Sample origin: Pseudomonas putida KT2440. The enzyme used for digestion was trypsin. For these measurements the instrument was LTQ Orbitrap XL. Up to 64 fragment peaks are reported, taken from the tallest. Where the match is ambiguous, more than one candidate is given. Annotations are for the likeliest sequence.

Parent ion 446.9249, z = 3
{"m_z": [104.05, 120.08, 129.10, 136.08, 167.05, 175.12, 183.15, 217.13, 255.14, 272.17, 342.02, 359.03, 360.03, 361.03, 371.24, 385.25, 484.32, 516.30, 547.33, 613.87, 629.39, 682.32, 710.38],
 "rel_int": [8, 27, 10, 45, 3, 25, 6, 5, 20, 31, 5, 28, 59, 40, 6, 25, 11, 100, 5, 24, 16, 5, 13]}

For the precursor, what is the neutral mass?
The neutral mass is 1337.753 Da, from (m/z − 1.00728) × 3.

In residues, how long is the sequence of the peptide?
Length: 11 residues.

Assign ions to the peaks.
immonium M = 104.05 | immonium F = 120.08 | immonium Y = 136.08 | y1 = 175.12 | y2-NH3 = 255.14 | y2 = 272.17 | y3 = 385.25 | y4 = 516.30 | b5 = 547.33 | y5 = 629.39 | b6 = 710.38

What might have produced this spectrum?
GKTLFYIMLPR
Confidence: almost certain

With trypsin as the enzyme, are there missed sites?
1 skipped, after K2.

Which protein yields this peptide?
Arginine ABC transporter permease protein ArtM (PP_0280, Q88R54), residues 137 to 147.

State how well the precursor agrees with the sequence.
Calculated m/z: 446.9249; error: -0.1 ppm.